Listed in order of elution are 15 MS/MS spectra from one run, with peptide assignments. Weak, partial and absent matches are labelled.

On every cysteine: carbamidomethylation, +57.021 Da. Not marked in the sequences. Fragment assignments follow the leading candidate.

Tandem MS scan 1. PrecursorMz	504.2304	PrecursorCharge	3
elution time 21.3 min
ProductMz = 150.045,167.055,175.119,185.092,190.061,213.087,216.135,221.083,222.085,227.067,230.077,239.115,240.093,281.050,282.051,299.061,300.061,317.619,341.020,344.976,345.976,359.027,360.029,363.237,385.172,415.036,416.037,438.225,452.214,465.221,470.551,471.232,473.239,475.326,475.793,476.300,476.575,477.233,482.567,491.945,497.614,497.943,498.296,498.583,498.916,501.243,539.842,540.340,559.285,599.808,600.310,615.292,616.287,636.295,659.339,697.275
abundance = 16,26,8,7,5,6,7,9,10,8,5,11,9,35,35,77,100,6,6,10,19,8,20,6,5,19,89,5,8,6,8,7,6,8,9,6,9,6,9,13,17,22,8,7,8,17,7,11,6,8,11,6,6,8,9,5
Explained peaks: -
Putative peptide: none found

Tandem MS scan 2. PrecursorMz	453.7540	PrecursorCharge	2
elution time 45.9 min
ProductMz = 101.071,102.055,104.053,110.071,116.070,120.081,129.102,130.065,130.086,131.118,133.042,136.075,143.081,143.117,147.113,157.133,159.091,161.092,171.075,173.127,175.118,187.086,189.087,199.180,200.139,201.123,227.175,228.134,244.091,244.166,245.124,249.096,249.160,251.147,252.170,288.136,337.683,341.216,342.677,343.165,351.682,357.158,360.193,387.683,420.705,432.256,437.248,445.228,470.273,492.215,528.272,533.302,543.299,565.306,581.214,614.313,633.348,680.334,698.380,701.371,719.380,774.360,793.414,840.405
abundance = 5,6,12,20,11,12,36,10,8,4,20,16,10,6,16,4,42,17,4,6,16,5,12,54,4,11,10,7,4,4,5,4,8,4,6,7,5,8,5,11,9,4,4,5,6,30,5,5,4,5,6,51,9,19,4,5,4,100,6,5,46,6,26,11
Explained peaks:
m/z 175.118: y1 +R
m/z 437.248: y3 +VY
m/z 565.306: y4 +Q
m/z 680.334: y5 +D
m/z 793.414: y6 +I
m/z 227.175: b2 +II
m/z 199.180: a2
m/z 101.071: imm. Q
m/z 136.075: imm. Y
Putative peptide: IIDQVYR (fair)

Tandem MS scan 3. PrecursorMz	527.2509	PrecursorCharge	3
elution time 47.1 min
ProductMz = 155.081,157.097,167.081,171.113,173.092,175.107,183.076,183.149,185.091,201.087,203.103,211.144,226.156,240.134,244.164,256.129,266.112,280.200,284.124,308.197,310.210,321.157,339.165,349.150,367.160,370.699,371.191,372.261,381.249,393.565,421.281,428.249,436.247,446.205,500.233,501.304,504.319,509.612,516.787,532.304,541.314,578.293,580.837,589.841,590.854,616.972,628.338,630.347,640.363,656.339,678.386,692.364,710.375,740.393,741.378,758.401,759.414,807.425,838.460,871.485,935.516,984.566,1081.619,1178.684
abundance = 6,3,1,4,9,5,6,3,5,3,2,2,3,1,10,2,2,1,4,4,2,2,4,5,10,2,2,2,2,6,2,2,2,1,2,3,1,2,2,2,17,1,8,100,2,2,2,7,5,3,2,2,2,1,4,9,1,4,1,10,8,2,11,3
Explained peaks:
m/z 678.386: y5
m/z 807.425: y6 +E
m/z 155.081: b2 +GP
m/z 321.157: y2-17
m/z 226.156: a3
Putative peptide: GPVQEDM[Oxidation]EIQVYR (speculative)
Probably co-isolated: EATTPPIIQEEKPK/3 at m/z 527.62, with b2 201.087, y2 244.164, y3 372.261, b5 500.233, y4 501.304, y5 630.347, b7 710.375, y6 758.401, y7 871.485, y8 984.566, y9 1081.619, y10 1178.684

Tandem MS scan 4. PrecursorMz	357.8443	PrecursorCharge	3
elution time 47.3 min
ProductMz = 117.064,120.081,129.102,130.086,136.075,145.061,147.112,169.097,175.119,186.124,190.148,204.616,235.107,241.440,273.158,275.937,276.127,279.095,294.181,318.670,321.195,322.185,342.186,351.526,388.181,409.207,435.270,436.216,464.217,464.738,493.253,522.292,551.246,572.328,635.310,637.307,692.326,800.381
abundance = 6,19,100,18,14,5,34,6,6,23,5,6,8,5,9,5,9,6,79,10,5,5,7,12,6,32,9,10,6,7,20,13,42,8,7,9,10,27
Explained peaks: -
Putative peptide: not identified
A peptide near this m/z would explain some peaks: SGKYDLDFK/3 at m/z 358.18, with b2 145.061, y1 147.112, b3 273.158, y2 294.181, y3 409.207, b4 436.216, y4 522.292, b5 551.246, y6 800.381

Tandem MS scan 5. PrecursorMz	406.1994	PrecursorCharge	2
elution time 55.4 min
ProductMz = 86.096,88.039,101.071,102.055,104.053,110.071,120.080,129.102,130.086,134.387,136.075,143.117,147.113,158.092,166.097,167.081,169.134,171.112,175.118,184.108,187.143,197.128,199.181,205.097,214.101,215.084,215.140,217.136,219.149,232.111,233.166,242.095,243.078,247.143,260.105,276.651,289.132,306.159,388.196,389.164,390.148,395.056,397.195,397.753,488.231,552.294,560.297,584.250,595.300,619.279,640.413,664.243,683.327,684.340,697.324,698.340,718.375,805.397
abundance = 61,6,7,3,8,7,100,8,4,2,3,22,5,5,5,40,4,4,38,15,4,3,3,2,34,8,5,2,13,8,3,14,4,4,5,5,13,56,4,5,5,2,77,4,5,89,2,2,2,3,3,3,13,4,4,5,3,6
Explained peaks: -
Putative peptide: no peptide assigned

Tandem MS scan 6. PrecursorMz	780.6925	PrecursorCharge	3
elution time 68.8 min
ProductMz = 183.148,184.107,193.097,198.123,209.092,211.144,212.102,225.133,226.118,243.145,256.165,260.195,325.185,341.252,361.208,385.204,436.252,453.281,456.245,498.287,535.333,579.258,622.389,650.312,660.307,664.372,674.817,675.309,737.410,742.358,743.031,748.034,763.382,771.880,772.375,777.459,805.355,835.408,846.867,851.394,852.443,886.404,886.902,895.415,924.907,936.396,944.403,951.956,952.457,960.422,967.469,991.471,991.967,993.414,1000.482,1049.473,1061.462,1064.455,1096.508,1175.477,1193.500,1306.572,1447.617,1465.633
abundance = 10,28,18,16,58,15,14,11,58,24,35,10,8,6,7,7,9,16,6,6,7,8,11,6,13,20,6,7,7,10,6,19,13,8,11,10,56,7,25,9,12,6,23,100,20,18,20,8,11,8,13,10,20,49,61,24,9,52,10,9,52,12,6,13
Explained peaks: -
Putative peptide: no reliable match
A peptide near this m/z would explain some peaks: AALLEAGMPESTEDK/2 at m/z 781.37, with b3 256.165, y5 579.258, y7 805.355, y8 936.396, y9 993.414, y10 1064.455, y11 1193.500

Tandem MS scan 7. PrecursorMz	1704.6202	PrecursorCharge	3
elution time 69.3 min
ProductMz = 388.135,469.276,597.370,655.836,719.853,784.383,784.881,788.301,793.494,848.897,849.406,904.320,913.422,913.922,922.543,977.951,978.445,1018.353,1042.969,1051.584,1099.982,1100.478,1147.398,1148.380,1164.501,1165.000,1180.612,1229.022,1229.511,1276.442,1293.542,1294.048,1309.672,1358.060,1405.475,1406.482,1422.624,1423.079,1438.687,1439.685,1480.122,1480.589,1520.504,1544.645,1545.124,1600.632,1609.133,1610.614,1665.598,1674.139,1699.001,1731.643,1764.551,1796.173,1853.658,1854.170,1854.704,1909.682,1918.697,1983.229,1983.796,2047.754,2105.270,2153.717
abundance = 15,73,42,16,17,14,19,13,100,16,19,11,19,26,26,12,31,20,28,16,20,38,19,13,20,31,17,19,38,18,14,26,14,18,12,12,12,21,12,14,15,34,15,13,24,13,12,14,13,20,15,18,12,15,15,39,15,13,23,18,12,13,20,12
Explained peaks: -
Putative peptide: unknown

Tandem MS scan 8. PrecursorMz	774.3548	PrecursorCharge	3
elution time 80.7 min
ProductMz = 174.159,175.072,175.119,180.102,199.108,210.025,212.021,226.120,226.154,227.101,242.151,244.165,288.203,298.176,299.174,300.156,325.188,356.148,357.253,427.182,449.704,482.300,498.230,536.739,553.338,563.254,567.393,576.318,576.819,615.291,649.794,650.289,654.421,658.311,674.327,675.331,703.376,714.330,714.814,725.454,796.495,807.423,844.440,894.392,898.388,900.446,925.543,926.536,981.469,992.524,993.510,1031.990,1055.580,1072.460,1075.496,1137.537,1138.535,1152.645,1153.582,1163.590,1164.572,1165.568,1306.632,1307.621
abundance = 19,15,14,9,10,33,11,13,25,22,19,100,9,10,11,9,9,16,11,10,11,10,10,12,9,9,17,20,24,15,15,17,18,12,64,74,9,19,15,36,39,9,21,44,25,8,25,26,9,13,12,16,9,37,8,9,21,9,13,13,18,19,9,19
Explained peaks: -
Putative peptide: not identified

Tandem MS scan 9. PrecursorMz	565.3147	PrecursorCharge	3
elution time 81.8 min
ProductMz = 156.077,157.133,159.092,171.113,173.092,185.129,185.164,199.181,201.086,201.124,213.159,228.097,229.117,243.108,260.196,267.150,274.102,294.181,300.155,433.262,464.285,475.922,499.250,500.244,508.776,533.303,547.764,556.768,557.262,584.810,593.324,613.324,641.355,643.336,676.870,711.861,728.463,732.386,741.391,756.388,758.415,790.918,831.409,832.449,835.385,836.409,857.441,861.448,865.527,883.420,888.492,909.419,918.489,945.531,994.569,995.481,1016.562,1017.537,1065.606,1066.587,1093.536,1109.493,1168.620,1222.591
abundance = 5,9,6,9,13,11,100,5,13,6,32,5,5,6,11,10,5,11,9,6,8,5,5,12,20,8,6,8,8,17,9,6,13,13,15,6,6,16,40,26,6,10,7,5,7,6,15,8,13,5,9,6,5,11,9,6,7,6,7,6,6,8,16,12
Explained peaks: -
Putative peptide: no reliable match

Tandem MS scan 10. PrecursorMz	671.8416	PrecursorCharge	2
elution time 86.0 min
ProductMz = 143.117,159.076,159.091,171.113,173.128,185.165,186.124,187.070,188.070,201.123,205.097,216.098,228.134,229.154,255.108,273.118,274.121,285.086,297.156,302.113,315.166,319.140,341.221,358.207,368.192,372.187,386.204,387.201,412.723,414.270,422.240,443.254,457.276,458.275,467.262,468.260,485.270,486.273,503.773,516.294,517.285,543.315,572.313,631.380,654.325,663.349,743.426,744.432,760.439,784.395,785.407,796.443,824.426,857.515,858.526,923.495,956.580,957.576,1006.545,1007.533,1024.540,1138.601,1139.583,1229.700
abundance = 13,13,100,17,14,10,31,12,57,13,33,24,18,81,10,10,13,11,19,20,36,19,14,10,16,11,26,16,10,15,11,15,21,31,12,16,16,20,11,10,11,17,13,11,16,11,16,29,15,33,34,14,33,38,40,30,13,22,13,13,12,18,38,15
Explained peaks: -
Putative peptide: unassigned
A peptide near this m/z would explain some peaks: LGGSAVISLEGKPL/2 at m/z 670.89, with b2 171.113, b3 228.134, y2 229.154, b4 315.166, b5 386.204, y4 414.270, b6 485.270, y5 543.315, y7 743.426

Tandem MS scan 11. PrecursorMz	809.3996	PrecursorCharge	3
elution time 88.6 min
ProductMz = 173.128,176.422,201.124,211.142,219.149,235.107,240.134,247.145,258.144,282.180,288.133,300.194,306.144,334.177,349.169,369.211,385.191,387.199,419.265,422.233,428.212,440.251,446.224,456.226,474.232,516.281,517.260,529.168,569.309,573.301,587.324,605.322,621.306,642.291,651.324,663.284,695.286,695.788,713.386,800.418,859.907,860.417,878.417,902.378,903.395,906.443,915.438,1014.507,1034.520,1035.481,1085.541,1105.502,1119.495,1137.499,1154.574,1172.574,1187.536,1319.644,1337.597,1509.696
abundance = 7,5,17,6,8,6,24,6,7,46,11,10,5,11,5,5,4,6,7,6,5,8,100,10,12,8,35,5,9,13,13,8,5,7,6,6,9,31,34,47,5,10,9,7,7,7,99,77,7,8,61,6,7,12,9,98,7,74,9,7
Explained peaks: -
Putative peptide: unknown
A peptide near this m/z would explain some peaks: LSVFSAVDSPVAPSDK/2 at m/z 809.92, with b2 201.124, b3 300.194, y3 349.169, y4 446.224, y5 517.260, y7 713.386, y8 800.418, y9 915.438, y10 1014.507, y11 1085.541, y12 1172.574, y13 1319.644

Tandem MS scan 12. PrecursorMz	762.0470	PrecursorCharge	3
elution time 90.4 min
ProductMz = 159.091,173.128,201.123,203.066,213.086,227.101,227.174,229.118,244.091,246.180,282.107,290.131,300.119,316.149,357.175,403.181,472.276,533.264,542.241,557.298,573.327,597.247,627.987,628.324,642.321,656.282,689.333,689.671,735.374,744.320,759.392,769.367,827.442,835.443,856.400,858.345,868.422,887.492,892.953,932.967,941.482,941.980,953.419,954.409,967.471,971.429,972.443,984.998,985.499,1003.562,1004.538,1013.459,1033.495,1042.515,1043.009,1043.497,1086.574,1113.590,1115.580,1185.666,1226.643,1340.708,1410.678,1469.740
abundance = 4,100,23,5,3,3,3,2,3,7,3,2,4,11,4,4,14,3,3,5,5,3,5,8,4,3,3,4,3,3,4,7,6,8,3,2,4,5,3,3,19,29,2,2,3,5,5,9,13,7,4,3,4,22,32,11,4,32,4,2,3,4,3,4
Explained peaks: -
Putative peptide: not identified

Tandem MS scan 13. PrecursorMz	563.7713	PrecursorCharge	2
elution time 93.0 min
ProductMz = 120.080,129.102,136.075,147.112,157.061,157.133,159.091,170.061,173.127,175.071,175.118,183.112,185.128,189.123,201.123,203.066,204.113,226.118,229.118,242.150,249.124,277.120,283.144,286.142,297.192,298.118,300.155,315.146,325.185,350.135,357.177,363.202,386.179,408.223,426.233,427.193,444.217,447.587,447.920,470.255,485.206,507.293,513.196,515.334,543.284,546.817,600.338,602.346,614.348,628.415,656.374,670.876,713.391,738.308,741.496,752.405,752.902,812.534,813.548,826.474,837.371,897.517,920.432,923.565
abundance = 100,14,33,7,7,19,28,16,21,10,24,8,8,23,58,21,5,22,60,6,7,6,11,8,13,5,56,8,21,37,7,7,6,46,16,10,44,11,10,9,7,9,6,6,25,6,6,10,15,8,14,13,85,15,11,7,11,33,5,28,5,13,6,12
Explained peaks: -
Putative peptide: no confident match

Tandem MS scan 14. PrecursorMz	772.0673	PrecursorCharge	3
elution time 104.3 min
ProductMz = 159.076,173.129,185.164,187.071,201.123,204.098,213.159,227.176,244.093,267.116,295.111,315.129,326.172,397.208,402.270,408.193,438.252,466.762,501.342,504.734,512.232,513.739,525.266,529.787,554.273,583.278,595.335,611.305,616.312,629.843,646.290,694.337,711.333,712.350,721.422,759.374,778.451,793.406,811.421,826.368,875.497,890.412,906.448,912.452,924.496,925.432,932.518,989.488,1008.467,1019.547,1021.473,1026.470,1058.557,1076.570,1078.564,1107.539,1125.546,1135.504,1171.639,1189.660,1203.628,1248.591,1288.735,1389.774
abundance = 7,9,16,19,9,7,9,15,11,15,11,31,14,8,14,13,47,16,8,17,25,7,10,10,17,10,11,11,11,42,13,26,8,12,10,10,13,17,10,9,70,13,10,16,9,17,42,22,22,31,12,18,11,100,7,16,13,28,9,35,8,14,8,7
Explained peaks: -
Putative peptide: no reliable match

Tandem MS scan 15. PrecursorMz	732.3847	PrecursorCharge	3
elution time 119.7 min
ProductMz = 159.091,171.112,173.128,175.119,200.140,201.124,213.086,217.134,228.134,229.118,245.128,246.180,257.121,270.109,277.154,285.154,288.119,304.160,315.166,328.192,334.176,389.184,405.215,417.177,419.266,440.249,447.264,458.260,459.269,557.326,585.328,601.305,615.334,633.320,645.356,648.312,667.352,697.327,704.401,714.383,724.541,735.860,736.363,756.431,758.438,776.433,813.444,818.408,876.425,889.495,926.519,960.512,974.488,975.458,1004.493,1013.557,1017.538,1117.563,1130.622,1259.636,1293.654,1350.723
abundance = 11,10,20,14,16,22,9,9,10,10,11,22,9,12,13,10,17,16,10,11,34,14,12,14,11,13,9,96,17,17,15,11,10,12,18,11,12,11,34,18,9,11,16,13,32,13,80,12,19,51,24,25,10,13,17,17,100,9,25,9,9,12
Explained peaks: -
Putative peptide: no peptide assigned

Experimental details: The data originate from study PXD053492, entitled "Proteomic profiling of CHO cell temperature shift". organism=Cricetulus griseus. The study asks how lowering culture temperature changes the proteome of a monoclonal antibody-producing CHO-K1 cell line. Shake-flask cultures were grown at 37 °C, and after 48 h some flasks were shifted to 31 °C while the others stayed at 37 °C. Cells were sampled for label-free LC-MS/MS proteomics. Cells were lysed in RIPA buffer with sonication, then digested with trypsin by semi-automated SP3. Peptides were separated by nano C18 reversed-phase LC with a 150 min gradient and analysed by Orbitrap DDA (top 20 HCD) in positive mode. Sample details: strain: CHO-K1 (monoclonal antibody producing); material: cells; medium: SFM-II; treatment: temperature shift to 31 °C. The protease used was trypsin. Setup: Orbitrap Eclipse, HCD.